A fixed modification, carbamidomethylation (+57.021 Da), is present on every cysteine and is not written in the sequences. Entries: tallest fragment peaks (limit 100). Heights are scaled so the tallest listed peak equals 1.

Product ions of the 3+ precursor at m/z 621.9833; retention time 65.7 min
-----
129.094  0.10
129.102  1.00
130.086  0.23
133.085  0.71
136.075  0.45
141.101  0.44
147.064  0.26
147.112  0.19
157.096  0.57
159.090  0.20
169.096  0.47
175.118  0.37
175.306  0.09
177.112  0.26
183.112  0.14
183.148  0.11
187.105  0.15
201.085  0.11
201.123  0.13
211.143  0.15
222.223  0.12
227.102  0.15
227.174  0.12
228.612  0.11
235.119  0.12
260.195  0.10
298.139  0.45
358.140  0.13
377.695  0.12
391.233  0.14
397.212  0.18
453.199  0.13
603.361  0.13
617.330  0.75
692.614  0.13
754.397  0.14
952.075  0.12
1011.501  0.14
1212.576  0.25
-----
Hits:
1. GVVPAEVNSAWHPEMLK (0.99)
Modified residues: none
Theoretical neutral mass: 1862.9349 Da
Precursor error: -3.7 ppm
Explained intensity: 44%
Backbone bonds with an ion: 8 of 16
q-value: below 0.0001
Protein match: Putative Amidase enhancer protein LytB (NITMOv2_0864, A0A0K2G8W1)
Position in protein: 150-166
Organism: Nitrospira moscoviensis
Peak identities: y1+ +K 147.112; y2+ +L 260.195; y3+ +M 391.233; y5+ +PE 617.330; y6++ +H 377.695; y8+ +AW 1011.501; y10+ +NS 1212.576; b2+ +GV 157.096; y1-NH3+ 130.086; a2+ 129.102; internal PAE 298.139; internal PEM 358.140; imm(W) 159.090

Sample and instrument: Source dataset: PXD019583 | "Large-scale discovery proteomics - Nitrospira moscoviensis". The sample is from Nitrospira moscoviensis. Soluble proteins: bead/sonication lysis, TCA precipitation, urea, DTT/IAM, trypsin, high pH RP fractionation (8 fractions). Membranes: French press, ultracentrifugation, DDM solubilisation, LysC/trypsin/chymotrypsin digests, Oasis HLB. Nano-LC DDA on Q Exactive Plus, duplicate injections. The digestion used trypsin.